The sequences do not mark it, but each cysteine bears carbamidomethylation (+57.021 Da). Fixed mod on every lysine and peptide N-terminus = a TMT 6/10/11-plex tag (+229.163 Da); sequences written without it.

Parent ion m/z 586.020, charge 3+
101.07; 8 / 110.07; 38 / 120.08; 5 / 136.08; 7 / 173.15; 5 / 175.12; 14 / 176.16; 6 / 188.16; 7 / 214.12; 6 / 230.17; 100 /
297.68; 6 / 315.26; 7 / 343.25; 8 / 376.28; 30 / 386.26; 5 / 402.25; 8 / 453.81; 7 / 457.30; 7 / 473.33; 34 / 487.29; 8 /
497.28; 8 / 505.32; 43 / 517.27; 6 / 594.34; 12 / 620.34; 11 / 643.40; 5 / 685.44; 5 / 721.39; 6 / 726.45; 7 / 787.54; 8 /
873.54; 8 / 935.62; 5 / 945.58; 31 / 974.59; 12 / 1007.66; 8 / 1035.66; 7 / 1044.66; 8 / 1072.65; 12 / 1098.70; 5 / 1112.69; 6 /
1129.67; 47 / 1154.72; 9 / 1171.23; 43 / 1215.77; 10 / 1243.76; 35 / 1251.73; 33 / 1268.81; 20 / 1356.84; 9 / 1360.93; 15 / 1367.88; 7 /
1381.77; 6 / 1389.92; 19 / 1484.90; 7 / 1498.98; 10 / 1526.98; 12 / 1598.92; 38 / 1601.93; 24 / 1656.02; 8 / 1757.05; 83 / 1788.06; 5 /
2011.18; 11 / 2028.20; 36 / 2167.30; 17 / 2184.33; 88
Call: IKSFTTN[Deamidated]EK
Estimated confidence: 85%
Modified residues: deamidation on N7
Chemical formula: C71[13C]12H137N14[15N]3O23
Theoretical neutral mass: 1755.0387 Da
Explained intensity: 24%
Cleavages seen: 6 of 8
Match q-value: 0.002
From protein: Tripartite motif-containing protein 29 (TRIM29, Q14134)
Organism: Homo sapiens
Precursor neutral mass: 1755.038 Da
Order not shown by the fragments: K2-S3, F4-T5
Fragment assignments: 376.28 [y(1) +K], 505.32 [y(2) +E], 620.34 [y(3) +N[Deamidated]], 721.39 [y(4) +T], 343.25 [b(1) +I], 787.54 [b(3) +KS], 1035.66 [b(5) +FT], 1251.73 [b(7) +TN[Deamidated]], 315.26 [a(1)], 1007.66 [a(5)], 120.08 [imm(F)], 230.17 [tag ion]

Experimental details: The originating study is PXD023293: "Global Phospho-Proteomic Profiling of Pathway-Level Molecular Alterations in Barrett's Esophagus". This sample is of Homo sapiens origin. For digestion, trypsin was used. Run on Q Exactive HF-X. These are deconvoluted peaks, so an ion of higher charge, the precursor included, can appear at its 1+ m/z.